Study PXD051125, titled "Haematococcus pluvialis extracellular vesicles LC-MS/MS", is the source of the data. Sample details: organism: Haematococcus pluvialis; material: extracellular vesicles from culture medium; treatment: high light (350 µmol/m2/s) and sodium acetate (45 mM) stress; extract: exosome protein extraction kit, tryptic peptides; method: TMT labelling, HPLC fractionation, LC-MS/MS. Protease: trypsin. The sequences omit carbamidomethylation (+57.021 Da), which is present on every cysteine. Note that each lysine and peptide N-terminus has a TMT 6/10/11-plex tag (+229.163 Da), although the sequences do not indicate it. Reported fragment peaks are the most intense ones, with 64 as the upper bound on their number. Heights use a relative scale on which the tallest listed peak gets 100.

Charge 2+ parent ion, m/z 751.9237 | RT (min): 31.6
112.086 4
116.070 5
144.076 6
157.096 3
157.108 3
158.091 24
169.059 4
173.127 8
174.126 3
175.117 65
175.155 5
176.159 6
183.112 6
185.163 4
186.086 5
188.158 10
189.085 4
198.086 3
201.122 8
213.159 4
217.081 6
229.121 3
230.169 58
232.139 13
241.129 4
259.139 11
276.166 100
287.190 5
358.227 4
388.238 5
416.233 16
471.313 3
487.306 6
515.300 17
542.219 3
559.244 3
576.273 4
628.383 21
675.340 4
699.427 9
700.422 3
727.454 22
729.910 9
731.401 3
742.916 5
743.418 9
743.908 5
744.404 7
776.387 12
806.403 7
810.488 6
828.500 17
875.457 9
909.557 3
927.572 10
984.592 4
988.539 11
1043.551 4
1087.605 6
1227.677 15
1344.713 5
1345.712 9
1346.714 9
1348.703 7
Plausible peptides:
  GEVLVTVGQDTR (confident, 99%)
Mods: only the fixed ones
Elemental formula: C61[13C]4H112N17[15N]O22
Theoretical neutral mass: 1501.8303 Da
Explained intensity: 77%
Backbone bonds with an ion: 10 of 11
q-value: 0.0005
Stretches of unproven order: Q9-D10
Assigned peaks: immonium R-17 (112.086), internal VG (157.096), y1-18 (157.108), y1-17 (158.091), internal VT-28 (173.127), y1 (175.117), internal VT-18 (183.112), internal VL-28 (185.163), internal GQ (186.086), internal DT-28 (189.085), internal VT (201.122), internal VL (213.159), internal DT (217.081), whole tag (230.169), y2-17 (259.139), y2 (276.166), b1 (287.190), a2 (388.238), b2 (416.233), a3 (487.306), b3 (515.300), y5-17 (559.244), y5 (576.273), b4 (628.383), y6 (675.340), b5 (727.454), prec-18^2 (742.916), prec-18^2 13C (743.418), y7 (776.387), b6-18 (810.488), b6 (828.500), y8 (875.457), b7-18 (909.557), b7 (927.572), b8 (984.592), y9 (988.539), y10 (1087.605), b10 (1227.677)